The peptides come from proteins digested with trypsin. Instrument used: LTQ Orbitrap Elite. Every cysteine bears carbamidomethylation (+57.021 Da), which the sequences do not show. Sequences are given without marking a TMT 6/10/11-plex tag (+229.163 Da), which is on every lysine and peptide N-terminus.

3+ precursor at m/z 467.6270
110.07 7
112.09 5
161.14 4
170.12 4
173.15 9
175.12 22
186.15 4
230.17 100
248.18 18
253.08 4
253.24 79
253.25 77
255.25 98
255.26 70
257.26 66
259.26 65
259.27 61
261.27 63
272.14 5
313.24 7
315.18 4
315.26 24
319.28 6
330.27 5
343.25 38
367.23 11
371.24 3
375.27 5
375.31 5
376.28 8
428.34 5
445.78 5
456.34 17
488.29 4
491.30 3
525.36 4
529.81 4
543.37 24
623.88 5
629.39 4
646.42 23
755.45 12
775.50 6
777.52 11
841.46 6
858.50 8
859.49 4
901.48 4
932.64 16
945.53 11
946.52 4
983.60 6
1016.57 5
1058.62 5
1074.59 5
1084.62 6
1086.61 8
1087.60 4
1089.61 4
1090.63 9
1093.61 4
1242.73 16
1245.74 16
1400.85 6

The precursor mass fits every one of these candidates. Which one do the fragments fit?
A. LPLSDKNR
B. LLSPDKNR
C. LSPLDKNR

B, which is LLSPDKNR. Matched fragment ions of the b and y series: 6 for A, 10 for B and 6 for C.

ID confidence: high
Peak annotations:
y1 175.12
y3 646.42
y5 858.50
y6 945.53
y7 1058.62
y7²⁺ 529.81
b1 343.25
b2 456.34
b3 543.37
b5 755.45
y2-NH3 272.14
y3-NH3 629.39
b3-H2O 525.36
a1 315.26
a2 428.34
R-NH3 immonium 112.09
intact tag 230.17